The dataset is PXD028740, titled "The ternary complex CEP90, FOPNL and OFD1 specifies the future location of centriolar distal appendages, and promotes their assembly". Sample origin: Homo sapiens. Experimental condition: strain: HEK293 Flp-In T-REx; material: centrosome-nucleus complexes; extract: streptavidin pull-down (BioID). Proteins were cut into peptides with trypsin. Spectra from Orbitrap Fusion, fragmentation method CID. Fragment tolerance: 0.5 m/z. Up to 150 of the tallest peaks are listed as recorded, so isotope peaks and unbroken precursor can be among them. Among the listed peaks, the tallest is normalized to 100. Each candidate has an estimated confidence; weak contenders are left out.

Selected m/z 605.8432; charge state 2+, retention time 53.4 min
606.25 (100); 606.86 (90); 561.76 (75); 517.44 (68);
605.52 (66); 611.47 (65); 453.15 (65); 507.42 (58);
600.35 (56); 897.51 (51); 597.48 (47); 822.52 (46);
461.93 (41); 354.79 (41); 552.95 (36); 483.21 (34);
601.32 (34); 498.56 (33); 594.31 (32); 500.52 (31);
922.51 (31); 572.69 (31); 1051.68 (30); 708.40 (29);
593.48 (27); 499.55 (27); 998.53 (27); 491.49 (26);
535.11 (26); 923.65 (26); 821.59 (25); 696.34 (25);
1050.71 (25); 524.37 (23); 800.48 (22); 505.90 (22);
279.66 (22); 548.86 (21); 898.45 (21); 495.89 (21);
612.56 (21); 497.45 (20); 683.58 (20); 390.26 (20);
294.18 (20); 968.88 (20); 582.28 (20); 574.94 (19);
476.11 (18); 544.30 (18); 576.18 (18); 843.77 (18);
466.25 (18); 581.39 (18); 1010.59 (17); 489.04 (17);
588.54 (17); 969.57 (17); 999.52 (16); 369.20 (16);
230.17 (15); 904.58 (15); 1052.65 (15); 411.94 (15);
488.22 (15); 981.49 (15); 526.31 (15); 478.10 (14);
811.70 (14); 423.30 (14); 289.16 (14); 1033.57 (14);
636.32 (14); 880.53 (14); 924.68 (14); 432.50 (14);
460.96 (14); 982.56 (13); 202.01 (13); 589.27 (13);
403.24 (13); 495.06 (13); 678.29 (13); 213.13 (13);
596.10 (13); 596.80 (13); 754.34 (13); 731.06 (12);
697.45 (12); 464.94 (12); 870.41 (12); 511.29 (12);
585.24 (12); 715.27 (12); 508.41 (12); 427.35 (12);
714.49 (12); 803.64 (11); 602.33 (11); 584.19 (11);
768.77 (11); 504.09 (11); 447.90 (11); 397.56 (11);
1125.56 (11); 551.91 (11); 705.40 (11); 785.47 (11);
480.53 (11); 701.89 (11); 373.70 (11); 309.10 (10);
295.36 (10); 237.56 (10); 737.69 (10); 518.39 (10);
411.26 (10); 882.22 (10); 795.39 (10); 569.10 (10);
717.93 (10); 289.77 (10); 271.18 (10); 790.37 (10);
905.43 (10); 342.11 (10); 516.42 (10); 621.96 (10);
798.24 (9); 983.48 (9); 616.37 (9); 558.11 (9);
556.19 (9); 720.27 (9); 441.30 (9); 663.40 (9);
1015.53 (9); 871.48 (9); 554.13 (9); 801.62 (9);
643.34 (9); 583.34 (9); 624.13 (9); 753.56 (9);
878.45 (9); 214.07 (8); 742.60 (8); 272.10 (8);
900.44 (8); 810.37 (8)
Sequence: KNPASLPLTQAA
Confidence: 99%
Modifications: none
Molecular formula: C53H91N15O17
Matched intensity: 15%
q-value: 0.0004
From protein: Treacle protein (TCOF1, Q13428)
Species: Homo sapiens
Precursor neutral mass: 1209.672 Da
Termini: one end was not made by the enzyme
Labelled peaks:
ion	m/z
y3	289.16
y4	390.26
y6	600.35
y8	800.48
y9	871.48
b4	411.26
b6	611.47
b7	708.40
b8	821.59
b9	922.51
b9^2	461.93
b10	1050.71
y3-18	271.18
b9-18	904.58
b10-17	1033.57
parent-18^2	596.80
b6 isotope	612.56
y8 isotope	801.62
b9-18 isotope	905.43